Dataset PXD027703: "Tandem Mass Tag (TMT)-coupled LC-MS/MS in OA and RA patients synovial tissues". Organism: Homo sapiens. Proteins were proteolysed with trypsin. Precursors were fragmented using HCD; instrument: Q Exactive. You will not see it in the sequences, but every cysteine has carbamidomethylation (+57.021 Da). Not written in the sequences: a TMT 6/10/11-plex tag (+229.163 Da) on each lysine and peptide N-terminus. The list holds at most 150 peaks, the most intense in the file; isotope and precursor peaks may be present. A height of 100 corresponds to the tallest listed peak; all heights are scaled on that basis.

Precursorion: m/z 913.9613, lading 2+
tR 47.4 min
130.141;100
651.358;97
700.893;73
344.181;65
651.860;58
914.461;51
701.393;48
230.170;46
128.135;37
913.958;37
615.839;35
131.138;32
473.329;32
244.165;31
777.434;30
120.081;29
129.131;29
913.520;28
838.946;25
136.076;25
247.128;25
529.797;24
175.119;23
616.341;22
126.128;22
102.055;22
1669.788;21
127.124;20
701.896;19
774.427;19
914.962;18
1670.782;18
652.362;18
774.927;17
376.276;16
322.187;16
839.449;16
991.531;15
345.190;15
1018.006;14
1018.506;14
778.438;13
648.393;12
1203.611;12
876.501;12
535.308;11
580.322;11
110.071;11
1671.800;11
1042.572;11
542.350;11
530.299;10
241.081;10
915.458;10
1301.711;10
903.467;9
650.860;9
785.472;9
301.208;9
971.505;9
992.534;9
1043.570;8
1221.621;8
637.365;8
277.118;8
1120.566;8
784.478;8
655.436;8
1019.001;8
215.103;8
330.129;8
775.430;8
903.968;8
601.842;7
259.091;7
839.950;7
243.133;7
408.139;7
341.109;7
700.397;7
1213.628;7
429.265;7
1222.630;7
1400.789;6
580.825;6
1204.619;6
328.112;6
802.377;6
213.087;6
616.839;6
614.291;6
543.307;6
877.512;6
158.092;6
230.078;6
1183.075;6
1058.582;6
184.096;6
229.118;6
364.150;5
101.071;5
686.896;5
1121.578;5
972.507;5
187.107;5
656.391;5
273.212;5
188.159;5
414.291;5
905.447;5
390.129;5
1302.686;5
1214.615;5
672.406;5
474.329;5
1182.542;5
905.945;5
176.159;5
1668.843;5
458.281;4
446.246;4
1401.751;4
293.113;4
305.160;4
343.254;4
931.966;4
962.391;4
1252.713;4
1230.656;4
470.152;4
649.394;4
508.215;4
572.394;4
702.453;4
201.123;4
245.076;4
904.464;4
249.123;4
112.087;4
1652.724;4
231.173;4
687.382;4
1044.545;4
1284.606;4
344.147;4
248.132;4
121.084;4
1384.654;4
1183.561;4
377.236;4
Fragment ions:
101.071,imm. Q
102.055,imm. E
112.087,imm. R-NH3
120.081,imm. F
121.084,imm. F iso1
126.128,tag reporter
127.124,tag reporter
128.135,tag reporter
129.131,tag reporter
130.141,tag reporter
131.138,tag reporter
136.076,imm. Y
158.092,y1-NH3+
175.119,y1+
230.170,whole tag
231.173,whole tag iso1
273.212,a1+
301.208,b1+
305.160,y2-NH3+
322.187,y2+
429.265,b2+
543.307,b3+
614.291,y4+
656.391,b4+
905.447,precursor-NH3++
905.945,precursor-NH3++ iso1
913.958,precursor++
914.461,precursor++ iso1
914.962,precursor++ iso2
915.458,precursor++ iso3
971.505,b7+
972.507,b7+ iso1
1213.628,b9+
1284.606,y10+
Candidate sequences:
1) AQNLEEGIEYEFR [highly likely, 90%]
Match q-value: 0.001
Source protein: Titin (TTN, Q8WZ42)
Residues: 24411-24423
Neutral mass: 1825.908 Da
Residues the ladder does not order: E5-G7, I8-E9, Y10-E11